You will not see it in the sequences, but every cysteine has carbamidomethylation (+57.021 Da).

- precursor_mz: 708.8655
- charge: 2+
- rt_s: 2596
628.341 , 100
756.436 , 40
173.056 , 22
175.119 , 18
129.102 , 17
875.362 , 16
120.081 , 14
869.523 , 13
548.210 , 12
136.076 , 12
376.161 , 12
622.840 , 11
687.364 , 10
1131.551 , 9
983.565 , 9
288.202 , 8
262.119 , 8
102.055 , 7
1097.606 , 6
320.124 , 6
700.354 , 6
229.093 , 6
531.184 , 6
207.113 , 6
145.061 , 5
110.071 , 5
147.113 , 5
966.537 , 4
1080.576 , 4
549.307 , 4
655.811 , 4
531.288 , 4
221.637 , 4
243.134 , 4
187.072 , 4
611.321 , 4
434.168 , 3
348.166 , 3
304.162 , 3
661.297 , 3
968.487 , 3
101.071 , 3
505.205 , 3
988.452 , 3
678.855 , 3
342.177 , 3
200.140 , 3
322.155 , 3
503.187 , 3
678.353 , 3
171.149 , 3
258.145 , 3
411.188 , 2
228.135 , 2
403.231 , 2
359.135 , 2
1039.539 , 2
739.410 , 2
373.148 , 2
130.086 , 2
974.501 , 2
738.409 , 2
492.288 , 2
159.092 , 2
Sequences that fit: {"(carb)-EFNNIKPGAVER": "secure, 99%"}
Monoisotopic mass: 1415.7157 Da; Intensity explained: 69%; Bond coverage: 10 of 11; From protein: APOBEC1 complementation factor (A1CF, Q9NQ94); Protein positions: 250-261; Measured neutral mass: 1415.716 Da; Order not fixed by the main ion series: G8-A9
Matched peaks: 628.341 y_6, 756.436 y_7, 173.056 b_1, 175.119 y_1, 120.081 Imm-F, 869.523 y_8, 548.210 b_4, 376.161 internal FNN, 622.840 y_11(2+), 983.565 y_9, 262.119 internal FN, 102.055 Imm-E, 1097.606 y_10, 320.124 b_2, 700.354 parent-NH3(2+), 229.093 internal NN, 531.184 b_4-NH3, 145.061 a_1, 966.537 y_9-NH3, 1080.576 y_10-NH3, 549.307 y_10(2+), 531.288 y_5, 611.321 y_6-NH3, 434.168 b_3, 304.162 y_2, 661.297 b_5, 342.177 internal NNI, 200.140 internal NI-CO, 228.135 internal NI, 403.231 y_3, 739.410 y_7-NH3, 492.288 y_9(2+)

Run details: Species of origin: Homo sapiens. For digestion, trypsin was used. Fragmentation was done with HCD.